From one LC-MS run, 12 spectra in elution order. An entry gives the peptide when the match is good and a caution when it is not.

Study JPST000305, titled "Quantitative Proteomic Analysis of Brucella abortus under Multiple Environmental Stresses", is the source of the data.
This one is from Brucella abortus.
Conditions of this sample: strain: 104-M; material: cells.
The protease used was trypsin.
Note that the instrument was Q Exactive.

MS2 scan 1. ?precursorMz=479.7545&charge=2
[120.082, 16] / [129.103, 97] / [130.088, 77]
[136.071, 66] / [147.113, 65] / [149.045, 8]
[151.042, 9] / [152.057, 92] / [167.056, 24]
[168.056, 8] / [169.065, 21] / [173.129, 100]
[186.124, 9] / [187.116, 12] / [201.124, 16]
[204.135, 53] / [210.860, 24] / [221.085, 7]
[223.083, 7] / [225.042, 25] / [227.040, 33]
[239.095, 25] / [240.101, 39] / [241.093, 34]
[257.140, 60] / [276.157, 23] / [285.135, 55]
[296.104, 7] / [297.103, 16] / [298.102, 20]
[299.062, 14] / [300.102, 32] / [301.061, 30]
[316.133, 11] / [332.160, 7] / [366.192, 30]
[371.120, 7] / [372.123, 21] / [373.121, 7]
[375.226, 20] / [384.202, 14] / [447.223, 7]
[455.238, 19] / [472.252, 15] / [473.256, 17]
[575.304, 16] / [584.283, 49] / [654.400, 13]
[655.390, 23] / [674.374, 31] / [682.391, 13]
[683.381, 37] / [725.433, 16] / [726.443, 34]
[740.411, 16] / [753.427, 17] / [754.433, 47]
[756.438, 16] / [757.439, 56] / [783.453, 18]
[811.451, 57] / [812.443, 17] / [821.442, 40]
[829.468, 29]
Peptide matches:
1) HFVAEVEK	confident, 99%
Bonds covered: 7 of 7
Neutral mass: 957.494 Da
Identified fragments: y1 = 147.113, y2 = 276.157, y3 = 375.226, y5 = 575.304, y6 = 674.374, y7 = 821.442, b2 = 285.135, b3 = 384.202, b4 = 455.238, b5 = 584.283, y1-H2O = 129.103, y1-NH3 = 130.088, b3-H2O = 366.192, a2 = 257.140, int. FVAE = 447.223, immonium F = 120.082

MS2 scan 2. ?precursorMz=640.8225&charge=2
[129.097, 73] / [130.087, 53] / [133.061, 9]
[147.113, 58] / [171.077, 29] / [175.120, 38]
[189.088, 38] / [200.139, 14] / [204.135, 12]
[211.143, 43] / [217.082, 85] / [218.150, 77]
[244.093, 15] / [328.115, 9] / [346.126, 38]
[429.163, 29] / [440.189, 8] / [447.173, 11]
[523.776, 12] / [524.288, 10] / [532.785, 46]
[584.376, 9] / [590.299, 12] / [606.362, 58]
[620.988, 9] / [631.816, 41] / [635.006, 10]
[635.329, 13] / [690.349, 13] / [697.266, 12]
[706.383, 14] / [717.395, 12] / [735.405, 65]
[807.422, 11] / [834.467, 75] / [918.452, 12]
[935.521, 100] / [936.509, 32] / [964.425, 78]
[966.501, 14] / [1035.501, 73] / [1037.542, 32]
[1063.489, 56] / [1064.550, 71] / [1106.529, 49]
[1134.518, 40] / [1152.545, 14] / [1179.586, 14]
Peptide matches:
1) TDETVEPLGVAK, carrying a sodium ion in place of a proton (+21.982 Da) at an undetermined site	probable, 90%
Neutral mass: 1279.630 Da
Identified fragments: y1 = 147.113, y2 = 218.150, y6 = 584.376, y7 = 735.405, y8 = 834.467, y9 = 935.521, y10 = 1064.550, y10++ = 532.785, y11 = 1179.586, y11++ = 590.299, b2 = 217.082, b3 = 346.126, b4 = 447.173, b6 = 697.266, b9 = 964.425, b10 = 1063.489, b11 = 1134.518, y1-NH3 = 130.087, y2-H2O = 200.139, y7-H2O = 717.395, y10-H2O++ = 523.776, b3-H2O = 328.115, b4-H2O = 429.163, a2 = 189.088, a10 = 1035.501, a11 = 1106.529, precursor-H2O++ = 631.816, int. PL = 211.143

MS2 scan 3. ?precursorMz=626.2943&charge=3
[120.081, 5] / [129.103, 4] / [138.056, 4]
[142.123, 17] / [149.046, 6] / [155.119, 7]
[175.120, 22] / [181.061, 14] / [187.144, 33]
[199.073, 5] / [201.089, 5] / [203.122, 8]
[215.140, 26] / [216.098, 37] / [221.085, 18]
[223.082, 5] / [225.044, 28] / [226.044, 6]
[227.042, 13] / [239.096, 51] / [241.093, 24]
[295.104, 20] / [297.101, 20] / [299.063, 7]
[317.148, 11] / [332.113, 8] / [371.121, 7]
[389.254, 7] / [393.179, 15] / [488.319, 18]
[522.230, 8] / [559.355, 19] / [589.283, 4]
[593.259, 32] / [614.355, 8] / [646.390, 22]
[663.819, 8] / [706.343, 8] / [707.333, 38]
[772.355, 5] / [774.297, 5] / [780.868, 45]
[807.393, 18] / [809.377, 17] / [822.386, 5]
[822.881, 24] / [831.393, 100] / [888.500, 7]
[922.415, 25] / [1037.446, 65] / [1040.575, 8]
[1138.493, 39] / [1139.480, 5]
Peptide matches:
1) SQTFSTAEDNQSAVTIR plus a sodium ion in place of a proton (+21.982 Da), site not determined	probable, 90%
Neutral mass: 1875.861 Da
Identified fragments: y1 = 175.120, y3 = 389.254, y4 = 488.319, y5 = 559.355, y6 = 646.390, y8 = 888.500, y12++ = 663.819, y13++ = 707.333, y14++ = 780.868, y15++ = 831.393, b2 = 216.098, b3 = 317.148, y14-NH3++ = 772.355, y15-H2O++ = 822.386, y15-NH3++ = 822.881, b2-NH3 = 199.073, immonium F = 120.081

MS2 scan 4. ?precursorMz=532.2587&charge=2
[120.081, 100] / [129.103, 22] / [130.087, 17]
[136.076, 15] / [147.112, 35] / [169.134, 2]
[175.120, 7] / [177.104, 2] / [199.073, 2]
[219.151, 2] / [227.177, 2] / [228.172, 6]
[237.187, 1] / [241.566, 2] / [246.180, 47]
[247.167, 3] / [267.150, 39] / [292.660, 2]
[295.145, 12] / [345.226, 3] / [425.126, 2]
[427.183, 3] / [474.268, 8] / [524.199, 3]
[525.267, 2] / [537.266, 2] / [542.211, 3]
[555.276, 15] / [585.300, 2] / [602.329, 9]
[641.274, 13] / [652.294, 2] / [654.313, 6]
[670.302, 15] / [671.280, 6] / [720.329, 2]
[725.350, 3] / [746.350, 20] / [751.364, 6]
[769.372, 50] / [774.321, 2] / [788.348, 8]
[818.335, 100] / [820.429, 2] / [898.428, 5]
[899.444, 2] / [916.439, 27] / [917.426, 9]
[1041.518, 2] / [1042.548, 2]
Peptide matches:
1) FFVDTADVK plus a sodium ion in place of a proton (+21.982 Da), site not determined	probable, 90%
Neutral mass: 1062.503 Da
Identified fragments: y1 = 147.112, y2 = 246.180, y5 = 555.276, y6 = 670.302, y7 = 769.372, y8 = 916.439, b2 = 295.145, b7 = 818.335, y1-H2O = 129.103, y1-NH3 = 130.087, y2-H2O = 228.172, y5-H2O = 537.266, y6-H2O = 652.294, y7-H2O = 751.364, y8-H2O = 898.428, a2 = 267.150, int. DTAD(+21.98) = 425.126, immonium F = 120.081

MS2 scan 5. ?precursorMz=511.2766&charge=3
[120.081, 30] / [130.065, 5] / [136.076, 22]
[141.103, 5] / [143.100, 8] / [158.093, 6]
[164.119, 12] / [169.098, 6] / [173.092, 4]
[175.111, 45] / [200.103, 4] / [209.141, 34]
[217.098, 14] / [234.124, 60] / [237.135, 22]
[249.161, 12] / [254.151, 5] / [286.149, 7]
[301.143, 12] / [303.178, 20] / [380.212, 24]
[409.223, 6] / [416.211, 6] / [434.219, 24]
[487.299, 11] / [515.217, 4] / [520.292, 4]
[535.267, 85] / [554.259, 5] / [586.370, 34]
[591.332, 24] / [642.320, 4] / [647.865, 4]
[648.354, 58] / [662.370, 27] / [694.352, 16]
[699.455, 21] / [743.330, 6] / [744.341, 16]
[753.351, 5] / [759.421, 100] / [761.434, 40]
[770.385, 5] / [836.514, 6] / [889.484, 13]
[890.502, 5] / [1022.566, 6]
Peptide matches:
1) AALSNNAQIITMGAR at M+1	probable, 90%
Bonds covered: 6 of 14
Neutral mass: 1530.808 Da (M+1 peak)
Identified fragments: y3 = 303.178, y4 = 434.219, y5 = 535.267, y6 = 648.354, y7 = 761.434, y8 = 889.484, b7 = 642.320, b8 = 770.385, y1-NH3 = 158.093, y3-NH3 = 286.149, y4-H2O = 416.211, b6-NH3 = 554.259, b8-NH3 = 753.351

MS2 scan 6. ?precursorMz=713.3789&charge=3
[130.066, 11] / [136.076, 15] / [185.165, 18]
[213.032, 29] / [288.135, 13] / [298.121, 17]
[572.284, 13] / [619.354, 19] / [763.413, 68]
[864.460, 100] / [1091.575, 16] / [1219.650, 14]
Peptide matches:
1) EWQKPHLQNLTGSPLAYR	probable, 90%
Bonds covered: 6 of 17
Neutral mass: 2137.115 Da
Identified fragments: y5 = 619.354, y7 = 763.413, y8 = 864.460, y10 = 1091.575, y11 = 1219.650, b4 = 572.284, b2-H2O = 298.121, a2 = 288.135, immonium Y = 136.076

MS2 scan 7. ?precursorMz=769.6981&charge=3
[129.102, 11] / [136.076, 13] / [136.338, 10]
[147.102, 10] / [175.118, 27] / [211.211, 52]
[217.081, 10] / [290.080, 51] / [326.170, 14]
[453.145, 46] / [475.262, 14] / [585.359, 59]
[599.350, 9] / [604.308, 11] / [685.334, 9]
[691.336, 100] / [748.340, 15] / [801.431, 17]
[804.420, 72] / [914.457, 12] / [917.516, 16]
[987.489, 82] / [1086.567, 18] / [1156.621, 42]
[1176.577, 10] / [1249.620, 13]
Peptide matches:
1) GESEMSTN(+0.98)GKEPAAILSEATQR	probable, 90%
Bonds covered: 7 of 21
Neutral mass: 2306.072 Da
Identified fragments: y1 = 175.118, y4 = 475.262, y5 = 604.308, y6 = 691.336, y7 = 804.420, y8 = 917.516, y11 = 1156.621

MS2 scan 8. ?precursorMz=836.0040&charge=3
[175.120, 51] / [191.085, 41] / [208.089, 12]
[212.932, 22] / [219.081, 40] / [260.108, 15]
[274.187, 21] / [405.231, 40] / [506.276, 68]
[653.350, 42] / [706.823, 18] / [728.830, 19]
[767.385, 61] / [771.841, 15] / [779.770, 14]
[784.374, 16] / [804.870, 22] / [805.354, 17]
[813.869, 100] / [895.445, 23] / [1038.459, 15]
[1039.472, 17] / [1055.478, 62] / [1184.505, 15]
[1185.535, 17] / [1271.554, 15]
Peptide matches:
1) SMM(+15.99)QGYTGDSC(+57.02)SEC(+57.02)QNFTMVR at M+1	likely, 80%
2) SM(+15.99)MQGYTGDSC(+57.02)SEC(+57.02)QNFTMVR at M+1	unlikely, 10%
The doubt is over which residue is modified.
Neutral mass: 2504.990 Da (M+1 peak)
Identified fragments for the leading candidate: y1 = 175.120, y2 = 274.187, y3 = 405.231, y4 = 506.276, y5 = 653.350, y6 = 767.385, y7 = 895.445, y8 = 1055.478, y9 = 1184.505, y10 = 1271.554, b2 = 219.081, y8-NH3 = 1038.459, a2 = 191.085

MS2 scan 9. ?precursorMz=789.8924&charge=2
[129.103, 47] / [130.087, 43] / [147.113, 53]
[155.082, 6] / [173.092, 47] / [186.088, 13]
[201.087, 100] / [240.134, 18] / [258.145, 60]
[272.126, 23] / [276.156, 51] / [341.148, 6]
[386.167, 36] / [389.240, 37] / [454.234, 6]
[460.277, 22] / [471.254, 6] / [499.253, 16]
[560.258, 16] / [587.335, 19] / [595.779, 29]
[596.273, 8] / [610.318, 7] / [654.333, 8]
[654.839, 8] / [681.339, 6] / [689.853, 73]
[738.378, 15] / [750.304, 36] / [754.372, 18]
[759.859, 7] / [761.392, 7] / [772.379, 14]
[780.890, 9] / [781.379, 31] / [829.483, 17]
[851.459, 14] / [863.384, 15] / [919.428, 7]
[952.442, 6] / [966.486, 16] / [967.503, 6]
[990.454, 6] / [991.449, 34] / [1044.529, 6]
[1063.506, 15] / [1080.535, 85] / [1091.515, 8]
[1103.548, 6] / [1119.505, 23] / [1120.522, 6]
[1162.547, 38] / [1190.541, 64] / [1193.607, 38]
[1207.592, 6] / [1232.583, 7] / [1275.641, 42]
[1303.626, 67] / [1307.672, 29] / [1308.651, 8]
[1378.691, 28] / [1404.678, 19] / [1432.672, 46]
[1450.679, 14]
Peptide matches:
1) AEANINDIQQALEK with a sodium ion in place of a proton (+21.982 Da); the site is not settled	probable, 90%
Neutral mass: 1577.770 Da
Identified fragments: y1 = 147.113, y2 = 276.156, y3 = 389.240, y4 = 460.277, y7 = 829.483, y8 = 966.486, y9 = 1080.535, y10 = 1193.607, y11 = 1307.672, y11++ = 654.333, y12 = 1378.691, y12++ = 689.853, y13++ = 754.372, b2 = 201.087, b3 = 272.126, b4 = 386.167, b5 = 499.253, b7 = 750.304, b8 = 863.384, b9 = 991.449, b10 = 1119.505, b11 = 1190.541, b12 = 1303.626, b13 = 1432.672, y1-H2O = 129.103, y1-NH3 = 130.087, y2-H2O = 258.145, y9-NH3 = 1063.506, y12-NH3++ = 681.339, b6-NH3 = 596.273, a2 = 173.092, a5 = 471.254, a10 = 1091.515, a11 = 1162.547, a12 = 1275.641, a13 = 1404.678, precursor-H2O++ = 780.890, precursor-NH3++ = 781.379, int. AN = 186.088, y11++ iso1 = 654.839

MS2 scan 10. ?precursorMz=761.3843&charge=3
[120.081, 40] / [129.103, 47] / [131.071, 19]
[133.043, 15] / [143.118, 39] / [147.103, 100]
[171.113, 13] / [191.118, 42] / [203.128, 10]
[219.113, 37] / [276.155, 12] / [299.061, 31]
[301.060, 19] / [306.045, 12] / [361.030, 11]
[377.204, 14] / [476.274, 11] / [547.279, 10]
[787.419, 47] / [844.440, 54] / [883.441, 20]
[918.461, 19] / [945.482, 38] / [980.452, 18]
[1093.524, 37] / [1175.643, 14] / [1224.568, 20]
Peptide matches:
1) AFANIGSEPALMLTGPVDVTEK and a sodium ion in place of a proton (+21.982 Da), position not fixed by the fragments	probable, 90%
Neutral mass: 2281.131 Da
Identified fragments: y2 = 276.155, y3 = 377.204, y4 = 476.274, y7 = 787.419, y8 = 844.440, y9 = 945.482, y17++ = 883.441, b2 = 219.113, b10 = 980.452, b11 = 1093.524, b12 = 1224.568, y1-H2O = 129.103, a2 = 191.118, int. IG-CO = 143.118, int. IG = 171.113, immonium F = 120.081

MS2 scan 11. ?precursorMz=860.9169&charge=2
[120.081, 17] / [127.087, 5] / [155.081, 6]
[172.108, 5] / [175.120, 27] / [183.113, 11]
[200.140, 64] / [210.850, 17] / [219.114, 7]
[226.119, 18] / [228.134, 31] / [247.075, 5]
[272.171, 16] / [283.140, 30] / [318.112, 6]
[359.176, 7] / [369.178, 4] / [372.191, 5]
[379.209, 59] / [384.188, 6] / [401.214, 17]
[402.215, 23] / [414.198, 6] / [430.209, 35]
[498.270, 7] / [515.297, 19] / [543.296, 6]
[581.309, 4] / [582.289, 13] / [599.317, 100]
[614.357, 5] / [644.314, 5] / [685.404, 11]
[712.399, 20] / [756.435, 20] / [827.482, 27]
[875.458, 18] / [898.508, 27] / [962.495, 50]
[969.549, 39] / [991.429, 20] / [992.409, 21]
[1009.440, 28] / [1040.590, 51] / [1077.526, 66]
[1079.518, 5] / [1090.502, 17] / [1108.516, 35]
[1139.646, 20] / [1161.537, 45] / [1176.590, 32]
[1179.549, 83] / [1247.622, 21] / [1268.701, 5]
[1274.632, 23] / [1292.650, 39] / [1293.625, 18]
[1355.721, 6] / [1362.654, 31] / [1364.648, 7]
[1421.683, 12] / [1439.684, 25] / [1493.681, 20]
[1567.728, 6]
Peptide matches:
1) NLMDAVDSYIPTPER	confident, 99%
Bonds covered: 11 of 14
Neutral mass: 1719.819 Da
Identified fragments: y1 = 175.120, y3 = 401.214, y5 = 599.317, y6 = 712.399, y7 = 875.458, y8 = 962.495, y9 = 1077.526, y10 = 1176.590, y11 = 1247.622, y12 = 1362.654, y13 = 1493.681, b2 = 228.134, b3 = 359.176, b6 = 644.314, b9 = 1009.440, y3-NH3 = 384.188, y5-H2O = 581.309, y5-NH3 = 582.289, b9-H2O = 991.429, b9-NH3 = 992.409, a2 = 200.140, int. MD = 247.075, int. MDA = 318.112

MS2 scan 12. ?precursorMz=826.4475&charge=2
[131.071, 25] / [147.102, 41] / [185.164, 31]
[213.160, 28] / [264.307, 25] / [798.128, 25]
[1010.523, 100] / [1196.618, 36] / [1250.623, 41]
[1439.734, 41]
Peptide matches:
1) LVAATWPEAFAAIAAK + a sodium ion in place of a proton (+21.982 Da) (site open)	possible, 40%
2) none of these	possible, 60%
Neutral mass: 1650.880 Da
Identified fragments: y10 = 1010.523, y11 = 1196.618, y14 = 1439.734, b2 = 213.160, b12 = 1250.623, a2 = 185.164